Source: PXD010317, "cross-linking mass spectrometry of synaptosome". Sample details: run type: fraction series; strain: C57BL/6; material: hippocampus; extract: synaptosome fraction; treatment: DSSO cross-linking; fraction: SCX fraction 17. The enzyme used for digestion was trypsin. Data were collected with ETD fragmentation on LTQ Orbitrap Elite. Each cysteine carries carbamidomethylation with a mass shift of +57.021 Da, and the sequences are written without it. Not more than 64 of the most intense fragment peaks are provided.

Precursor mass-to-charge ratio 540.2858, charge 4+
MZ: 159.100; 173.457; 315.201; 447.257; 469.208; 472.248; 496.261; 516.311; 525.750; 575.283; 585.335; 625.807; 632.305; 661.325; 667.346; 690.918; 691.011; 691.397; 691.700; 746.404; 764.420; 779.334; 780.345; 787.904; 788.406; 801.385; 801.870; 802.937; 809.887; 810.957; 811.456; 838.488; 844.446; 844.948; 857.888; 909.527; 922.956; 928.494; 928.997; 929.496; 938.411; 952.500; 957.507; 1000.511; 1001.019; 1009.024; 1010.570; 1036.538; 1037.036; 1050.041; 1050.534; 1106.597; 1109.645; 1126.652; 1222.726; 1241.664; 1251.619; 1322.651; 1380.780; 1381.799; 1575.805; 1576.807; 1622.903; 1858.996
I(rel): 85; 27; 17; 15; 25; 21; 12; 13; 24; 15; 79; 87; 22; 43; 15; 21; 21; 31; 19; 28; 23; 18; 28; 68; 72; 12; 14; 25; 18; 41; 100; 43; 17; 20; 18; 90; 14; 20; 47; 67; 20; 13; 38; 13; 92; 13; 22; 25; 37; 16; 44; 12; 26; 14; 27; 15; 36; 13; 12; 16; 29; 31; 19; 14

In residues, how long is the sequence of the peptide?
Peptide length = 21 residues.

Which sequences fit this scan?
AASGAPLRPATVLGTM[Oxidation]EMGRR (secure)

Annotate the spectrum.
159.100,z1
315.201,z2
632.305,z5
779.334,z6
469.208,z8++
525.750,z9++
575.283,z10++
625.807,z11++
661.325,z12++
787.904,z14++
844.446,z15++
928.494,z17++
1000.511,z19++
667.346,z19+++
472.248,c6
585.335,c7
838.488,c9
909.527,c10
1010.570,c11
1109.645,c12
1222.726,c13
1380.780,c15
764.420,c16++
1001.019,c20++
780.345,z6+H
938.411,z8+H
1251.619,z11+H
1322.651,z12+H
1575.805,z14+H
788.406,z14++ isotope
844.948,z15++ isotope
1576.807,z14+H isotope

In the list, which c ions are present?
c6, c7, c9, c10, c11, c12, c13, c15, c16 and c20.

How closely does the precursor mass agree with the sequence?
Error in ppm: -0.3 (calculated m/z 540.2859).